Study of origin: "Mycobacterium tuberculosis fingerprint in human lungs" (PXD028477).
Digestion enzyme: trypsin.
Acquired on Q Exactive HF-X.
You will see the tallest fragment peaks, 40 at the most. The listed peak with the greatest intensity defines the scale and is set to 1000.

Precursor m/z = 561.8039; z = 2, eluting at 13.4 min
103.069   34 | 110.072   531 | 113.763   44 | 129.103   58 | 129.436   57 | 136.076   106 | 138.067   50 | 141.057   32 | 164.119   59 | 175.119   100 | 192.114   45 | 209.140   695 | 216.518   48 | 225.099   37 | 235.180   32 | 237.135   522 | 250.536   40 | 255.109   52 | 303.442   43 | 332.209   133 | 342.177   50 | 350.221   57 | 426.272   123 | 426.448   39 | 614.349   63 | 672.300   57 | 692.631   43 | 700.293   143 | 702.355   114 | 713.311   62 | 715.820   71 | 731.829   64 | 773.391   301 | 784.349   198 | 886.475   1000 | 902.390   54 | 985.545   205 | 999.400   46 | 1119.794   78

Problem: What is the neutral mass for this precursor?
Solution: The value is 1121.593 Da, the product of (m/z − 1.00728) and 2.

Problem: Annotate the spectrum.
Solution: 175.119: y1, 702.355: y7, 773.391: y8, 886.475: y9, 985.545: y10, 237.135: b2, 350.221: b3, 342.177: y3-17, 332.209: b3-18, 209.140: a2, 110.072: immonium H

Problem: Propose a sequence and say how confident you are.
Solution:
- HVIAGQASPSR (99%)

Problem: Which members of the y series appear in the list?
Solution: y1, y7, y8, y9 and y10.

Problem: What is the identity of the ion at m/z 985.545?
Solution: The peak at m/z 985.545 is assigned to y10, which represents the last 10 residues (VIAGQASPSR), charge 1+.

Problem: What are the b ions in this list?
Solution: b2 and b3.

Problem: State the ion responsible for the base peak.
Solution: The ion observed at m/z 886.475 is y9. It represents the last 9 residues (IAGQASPSR), charge 1+.